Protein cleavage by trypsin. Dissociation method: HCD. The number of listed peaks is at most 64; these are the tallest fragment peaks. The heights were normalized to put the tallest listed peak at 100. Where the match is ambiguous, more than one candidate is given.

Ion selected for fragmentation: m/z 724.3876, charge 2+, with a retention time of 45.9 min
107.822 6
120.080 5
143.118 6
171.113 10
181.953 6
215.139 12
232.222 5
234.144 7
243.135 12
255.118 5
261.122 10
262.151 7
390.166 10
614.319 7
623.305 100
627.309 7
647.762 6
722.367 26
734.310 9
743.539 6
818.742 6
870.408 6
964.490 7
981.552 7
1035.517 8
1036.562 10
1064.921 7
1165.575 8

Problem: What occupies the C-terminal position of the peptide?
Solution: Lysine, i.e. K.

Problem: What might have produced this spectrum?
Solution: IGIEAEIVPYESK
Conf.: 99%

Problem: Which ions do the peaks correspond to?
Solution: 143.118 = a2+; 171.113 = b2+; 215.139 = int(IE-CO); 234.144 = y2+; 243.135 = int(IE); 261.122 = int(PY); 390.166 = int(PYE); 623.305 = y5+; 722.367 = y6+; 964.490 = y8+; 1035.517 = y9+

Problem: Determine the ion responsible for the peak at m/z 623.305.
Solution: m/z 623.305 corresponds to y5+, i.e. the last 5 residues (PYESK), charge 1+.

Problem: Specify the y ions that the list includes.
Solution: y2, y5, y6, y8 and y9.